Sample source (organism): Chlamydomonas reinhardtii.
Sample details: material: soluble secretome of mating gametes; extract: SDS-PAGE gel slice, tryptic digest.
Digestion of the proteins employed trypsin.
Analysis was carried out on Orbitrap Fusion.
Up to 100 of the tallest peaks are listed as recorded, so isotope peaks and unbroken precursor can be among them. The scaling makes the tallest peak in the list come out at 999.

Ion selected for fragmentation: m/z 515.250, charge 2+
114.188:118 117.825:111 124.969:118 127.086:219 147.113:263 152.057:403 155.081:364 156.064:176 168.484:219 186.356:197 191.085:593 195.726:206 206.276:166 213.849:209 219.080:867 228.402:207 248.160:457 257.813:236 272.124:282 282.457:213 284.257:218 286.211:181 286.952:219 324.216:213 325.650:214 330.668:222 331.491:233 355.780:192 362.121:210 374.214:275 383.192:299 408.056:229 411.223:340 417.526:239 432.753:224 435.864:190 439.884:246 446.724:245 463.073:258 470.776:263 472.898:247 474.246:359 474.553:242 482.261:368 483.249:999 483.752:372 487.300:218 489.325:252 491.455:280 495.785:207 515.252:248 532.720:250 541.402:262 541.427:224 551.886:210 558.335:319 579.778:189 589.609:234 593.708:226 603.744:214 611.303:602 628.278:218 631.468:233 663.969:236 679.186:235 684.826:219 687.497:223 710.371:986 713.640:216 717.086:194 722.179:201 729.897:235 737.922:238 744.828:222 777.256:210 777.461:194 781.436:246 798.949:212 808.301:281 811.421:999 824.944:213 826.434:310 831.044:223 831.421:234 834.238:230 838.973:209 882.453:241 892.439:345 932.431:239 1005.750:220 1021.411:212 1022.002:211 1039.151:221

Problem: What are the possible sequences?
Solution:
* M(ox)ATVEAYTK (confidence 0.99)

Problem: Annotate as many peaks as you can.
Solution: y1 at 147.11, b2-CH4SO at 155.08, a2 at 191.09, b2 at 219.08, y2 at 248.16, y3 at 411.22, y4 at 482.26, p-CH4SO^2 at 483.25, p-CH4SO^2 M+1 at 483.75, p^2 at 515.25, y5 at 611.30, y6 at 710.37, y7 at 811.42, y8 at 882.45